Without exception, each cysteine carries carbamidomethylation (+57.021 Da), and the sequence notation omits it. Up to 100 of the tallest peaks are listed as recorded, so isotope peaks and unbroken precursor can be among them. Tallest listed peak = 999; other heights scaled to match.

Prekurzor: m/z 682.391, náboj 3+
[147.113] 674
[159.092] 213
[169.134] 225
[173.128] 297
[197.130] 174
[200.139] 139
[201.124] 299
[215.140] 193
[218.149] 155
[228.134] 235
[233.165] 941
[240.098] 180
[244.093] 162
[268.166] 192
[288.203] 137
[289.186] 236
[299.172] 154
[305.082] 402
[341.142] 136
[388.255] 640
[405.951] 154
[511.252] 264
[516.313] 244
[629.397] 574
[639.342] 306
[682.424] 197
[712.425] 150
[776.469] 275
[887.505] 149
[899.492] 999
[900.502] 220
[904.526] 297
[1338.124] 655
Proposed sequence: FIKPVAGADLEQFIQVAAK, 99%
Modified residues: none
Formula: C96H153N23O26
Protein match: Histidine biosynthesis trifunctional protein (SMACR_02870, A0A8S8ZWA6)
Residues: 151-169
Protein's organism: Sordaria macrospora
Observed mass: 2044.151 Da
Termini: one end was not made by the enzyme
Order not shown by the fragments: F1-D9, L10-E11
Fragment assignments: 147.113 -> y1, 169.134 -> int PV-28, 197.130 -> int PV, 200.139 -> y2-18, 201.124 -> y2-17, 218.149 -> y2, 228.134 -> int QV, 233.165 -> a2, 244.093 -> int GAD, 268.166 -> int PVA, 289.186 -> y3, 299.172 -> int QVA, 388.255 -> y4, 511.252 -> int PVAGAD, 516.313 -> y5, 629.397 -> y6, 776.469 -> y7, 887.505 -> y8-17, 899.492 -> b9, 900.502 -> b9 isotope, 904.526 -> y8

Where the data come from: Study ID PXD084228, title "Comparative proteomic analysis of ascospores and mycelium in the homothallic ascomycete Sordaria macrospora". Sample species: Sordaria macrospora. Experimental condition: genotype: wild type; medium: SWG medium. Proteins were cut into peptides with trypsin. For these measurements the instrument was Q Exactive HF and fragmentation was done by HCD.